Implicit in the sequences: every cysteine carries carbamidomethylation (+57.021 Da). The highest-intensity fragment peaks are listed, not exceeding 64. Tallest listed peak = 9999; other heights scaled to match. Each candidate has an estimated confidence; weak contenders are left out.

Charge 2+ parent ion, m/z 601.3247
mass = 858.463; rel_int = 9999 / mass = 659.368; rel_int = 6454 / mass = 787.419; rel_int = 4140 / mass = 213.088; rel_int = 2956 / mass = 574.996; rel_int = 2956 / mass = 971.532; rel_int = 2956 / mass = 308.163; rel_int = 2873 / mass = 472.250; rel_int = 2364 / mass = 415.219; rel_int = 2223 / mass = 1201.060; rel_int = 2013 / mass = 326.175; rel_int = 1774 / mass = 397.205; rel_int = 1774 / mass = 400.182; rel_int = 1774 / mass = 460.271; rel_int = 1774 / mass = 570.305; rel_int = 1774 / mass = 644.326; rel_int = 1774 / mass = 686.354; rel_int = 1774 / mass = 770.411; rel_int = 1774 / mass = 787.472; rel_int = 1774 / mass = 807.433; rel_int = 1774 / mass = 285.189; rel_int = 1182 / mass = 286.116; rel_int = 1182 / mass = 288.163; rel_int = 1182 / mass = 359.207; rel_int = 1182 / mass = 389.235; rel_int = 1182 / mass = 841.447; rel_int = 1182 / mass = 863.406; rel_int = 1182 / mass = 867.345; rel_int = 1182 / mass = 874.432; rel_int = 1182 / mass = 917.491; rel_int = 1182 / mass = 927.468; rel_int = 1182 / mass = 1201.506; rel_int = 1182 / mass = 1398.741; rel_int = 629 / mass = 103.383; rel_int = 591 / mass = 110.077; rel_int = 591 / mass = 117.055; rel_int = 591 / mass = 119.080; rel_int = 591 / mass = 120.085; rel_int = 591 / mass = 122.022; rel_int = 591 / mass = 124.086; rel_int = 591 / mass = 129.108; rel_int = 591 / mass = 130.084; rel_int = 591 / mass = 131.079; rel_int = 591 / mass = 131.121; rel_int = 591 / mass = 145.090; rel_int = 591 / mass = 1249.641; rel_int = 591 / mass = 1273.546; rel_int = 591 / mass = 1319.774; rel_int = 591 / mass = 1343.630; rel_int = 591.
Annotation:
- 130.084: y1-NH3+
- 213.088: b2-H2O+
- 326.175: b3-H2O+
- 389.235: y3+
- 397.205: b4-H2O+
- 400.182: internal-AQAE
- 415.219: b4+
- 460.271: y4+
- 659.368: y6+
- 770.411: y7-NH3+
- 787.419: y7+
- 841.447: y8-NH3+
- 858.463: y8+
- 971.532: y9+
Best candidate: ETLAQAQAELK, probability 99%
Calculated mass: 1200.6350 Da | Precursor mass error: -0.1 ppm | Intensity explained: 50% | Bonds covered: 6 of 10 | Protein's organism: Sus scrofa | Observed mass: 1200.635 Da | Order not shown by the fragments: E1-T2, A6-Q7, E9-K11

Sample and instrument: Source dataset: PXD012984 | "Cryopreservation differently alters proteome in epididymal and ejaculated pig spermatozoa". Sample from Sus scrofa domesticus. Recorded for this sample: material: spermatozoa. Cleavage enzyme: trypsin. The instrument in this experiment was TripleTOF 5600.